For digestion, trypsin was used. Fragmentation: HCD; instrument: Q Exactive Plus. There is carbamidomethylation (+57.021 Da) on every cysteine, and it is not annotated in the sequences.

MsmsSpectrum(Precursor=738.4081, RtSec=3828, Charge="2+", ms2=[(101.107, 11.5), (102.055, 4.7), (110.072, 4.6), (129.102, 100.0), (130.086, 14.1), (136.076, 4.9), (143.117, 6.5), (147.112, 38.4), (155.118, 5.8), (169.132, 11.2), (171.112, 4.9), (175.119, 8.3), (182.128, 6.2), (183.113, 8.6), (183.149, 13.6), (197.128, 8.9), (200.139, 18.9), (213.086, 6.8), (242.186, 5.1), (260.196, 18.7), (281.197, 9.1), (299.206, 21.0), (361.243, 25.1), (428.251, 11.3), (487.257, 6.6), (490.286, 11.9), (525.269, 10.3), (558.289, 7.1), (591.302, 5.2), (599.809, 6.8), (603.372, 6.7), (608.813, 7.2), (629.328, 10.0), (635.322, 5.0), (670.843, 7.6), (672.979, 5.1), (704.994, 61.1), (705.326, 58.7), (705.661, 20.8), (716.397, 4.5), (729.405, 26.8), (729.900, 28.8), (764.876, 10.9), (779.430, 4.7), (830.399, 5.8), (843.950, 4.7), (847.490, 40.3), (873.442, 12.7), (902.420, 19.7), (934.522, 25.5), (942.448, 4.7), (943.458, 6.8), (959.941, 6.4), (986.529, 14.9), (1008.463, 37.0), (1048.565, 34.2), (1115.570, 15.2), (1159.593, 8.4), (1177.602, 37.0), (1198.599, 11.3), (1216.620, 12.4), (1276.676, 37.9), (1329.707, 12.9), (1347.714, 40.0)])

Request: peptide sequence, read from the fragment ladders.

Precursor record: m/z 738.4081 | charge 2+ | neutral mass 1474.802 Da.

The y ions, taken from the C-terminus, build up from water plus a proton (19.018):
y1 147.112: +128.094 = K
y2 260.196: +113.084 = L/I
y3 361.243: +101.047 = T
y4 490.286: +129.043 = E
y5 603.372: +113.086 = L/I
y7 847.490: +244.118 = a mass that would fit F + P, or L/I + M
y8 934.522: +87.032 = S
y9 1048.565: +114.043 = N
y10 1177.602: +129.037 = E
y11 1276.676: +99.074 = V
y12 1347.714: +71.038 = A
Taking the last y ion from MH+ leaves 128.09 = K

The b series is read from the N-terminus and starts from a proton (1.007):
b2 200.139: +199.132 = a mass that would fit A + K
b3 299.206: +99.067 = V
b4 428.251: +129.045 = E
b6 629.328: +201.077 = a mass that would fit N + S
b8 873.442: +244.114 = a mass that would fit F + P, or L/I + M
b9 986.529: +113.087 = L/I
b10 1115.570: +129.041 = E
b11 1216.620: +101.050 = T
b12 1329.707: +113.087 = L/I
Subtract the last b ion from the whole peptide (MH+, less water): 128.09 = K

Together the steps give KAVENS{244.114}LETLK, with each open stretch written as its mass. L = Leu or Ile.

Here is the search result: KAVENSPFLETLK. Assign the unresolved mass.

- PF: calculated 244.121, observed 244.114
The whole peptide comes to 1474.803 Da, against 1474.802 measured.

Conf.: very high
Explained peaks:
a1: 101.107
E immonium: 102.055
y1-H2O: 129.102
y1-NH3: 130.086
int AV-CO: 143.117
y1: 147.112
int AV: 171.112
b2-H2O: 182.128
b2-NH3: 183.113
b2: 200.139
y2-H2O: 242.186
y2: 260.196
b3-H2O: 281.197
b3: 299.206
y3: 361.243
b4: 428.251
int PFLE: 487.257
y4: 490.286
b5-NH3: 525.269
b10++: 558.289
b11-H2O++: 599.809
y5: 603.372
b11++: 608.813
b6: 629.328
prec-H2O++: 729.405
prec-NH3++: 729.900
y7: 847.490
b8: 873.442
y8: 934.522
b9: 986.529
y9: 1048.565
b10: 1115.570
y10-H2O: 1159.593
y10: 1177.602
b11-H2O: 1198.599
b11: 1216.620
y11: 1276.676
b12: 1329.707
y12: 1347.714